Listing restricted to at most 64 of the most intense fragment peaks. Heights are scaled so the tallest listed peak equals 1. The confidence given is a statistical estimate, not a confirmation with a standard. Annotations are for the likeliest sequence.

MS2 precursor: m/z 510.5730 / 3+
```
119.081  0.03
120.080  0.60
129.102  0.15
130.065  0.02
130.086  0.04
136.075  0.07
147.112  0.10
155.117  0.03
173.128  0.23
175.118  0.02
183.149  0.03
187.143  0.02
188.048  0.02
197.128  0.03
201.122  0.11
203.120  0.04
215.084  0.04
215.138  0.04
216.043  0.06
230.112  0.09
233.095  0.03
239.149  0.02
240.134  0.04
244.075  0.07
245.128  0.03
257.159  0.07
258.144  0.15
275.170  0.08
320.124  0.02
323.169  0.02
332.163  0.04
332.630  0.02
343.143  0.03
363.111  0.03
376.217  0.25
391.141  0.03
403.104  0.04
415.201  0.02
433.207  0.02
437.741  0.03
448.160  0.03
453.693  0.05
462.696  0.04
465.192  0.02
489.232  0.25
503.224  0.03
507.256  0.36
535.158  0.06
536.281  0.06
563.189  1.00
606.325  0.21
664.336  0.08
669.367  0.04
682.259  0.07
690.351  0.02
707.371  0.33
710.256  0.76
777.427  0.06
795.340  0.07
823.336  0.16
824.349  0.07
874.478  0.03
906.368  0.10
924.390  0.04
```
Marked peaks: 147.112: y(1) +K; 275.170: y(2) +Q; 376.217: y(3) +T; 507.256: y(4) +M; 606.325: y(5) +V; 707.371: y(6) +T; 563.189: b(5); 710.256: b(6) +F; 823.336: b(7) +L; 924.390: b(8) +T; 129.102: y(1)-H2O; 130.086: y(1)-NH3; 257.159: y(2)-H2O; 258.144: y(2)-NH3; 245.128: y(4)-H2O²⁺; 690.351: y(6)-NH3; 244.075: b(2)-H2O; 391.141: b(3)-H2O; 448.160: b(4)-H2O; 682.259: a(6); 795.340: a(7); 173.128: internal-TV-CO; 187.143: internal-LT-CO; 197.128: internal-LT-H2O; 201.122: internal-TV; 215.084: internal-MT-H2O; 215.138: internal-LT; 230.112: internal-TQ; 233.095: internal-MT; 332.163: internal-TVM; 433.207: internal-TVMT; 120.080: Imm-F
Assignment: M[+15.9949]NFGD[-18.0106]FLTVMTQK
Match probability: 0.40
Alternatives: something else, probability 0.60
Observed mass: 1528.697 Da

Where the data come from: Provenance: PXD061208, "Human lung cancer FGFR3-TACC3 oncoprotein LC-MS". Sample: Homo sapiens. Sample conditions: strain: A549; material: cell lysate immunoprecipitate; genotype: FGFR3 overexpression; extract: anti-FLAG immunoprecipitation. Digestion: trypsin. Spectra were recorded on Orbitrap Exploris 480 using HCD fragmentation.